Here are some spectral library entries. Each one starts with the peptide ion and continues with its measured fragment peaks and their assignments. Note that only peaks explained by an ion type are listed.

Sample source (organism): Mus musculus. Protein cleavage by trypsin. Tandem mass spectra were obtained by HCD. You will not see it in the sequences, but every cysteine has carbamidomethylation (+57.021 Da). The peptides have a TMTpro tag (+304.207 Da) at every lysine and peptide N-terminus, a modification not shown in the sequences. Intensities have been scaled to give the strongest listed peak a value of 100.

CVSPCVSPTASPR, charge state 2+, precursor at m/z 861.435
175.1190 17 y1
255.1457 32 y2-17
258.0911 8 int. PC
272.1721 10 y2
305.2137 14 cleaved tag
342.1767 10 y3-17
359.2030 7 y3
430.2403 7 y4
437.2499 12 a1
465.2463 51 b1
536.3184 11 a2
564.3153 45 b2
623.3546 7 a3
628.3429 27 y6
651.3470 67 b3
715.3732 34 y7
814.4405 10 y8
908.4264 23 b5
979.5030 14 a6
1007.4968 33 b6
1071.5245 100 y10
1094.5283 34 b7
1158.5573 79 y11
1257.6276 64 y12
1450.6985 12 b11
Estimated confidence: 99%

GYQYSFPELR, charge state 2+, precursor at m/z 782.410
120.0809 47 immonium F
136.0756 47 immonium Y
158.0925 16 y1-17
175.1189 69 y1
288.2031 100 y2
305.2139 47 cleaved tag
497.2725 36 y4-17
497.3023 18 a2
514.2980 25 y4
525.2996 15 b2
653.3575 30 b3
816.4209 24 b4
893.4561 53 y7-18
903.4526 42 b5
1050.5228 35 b6
1276.6216 45 b8
Estimated confidence: 99%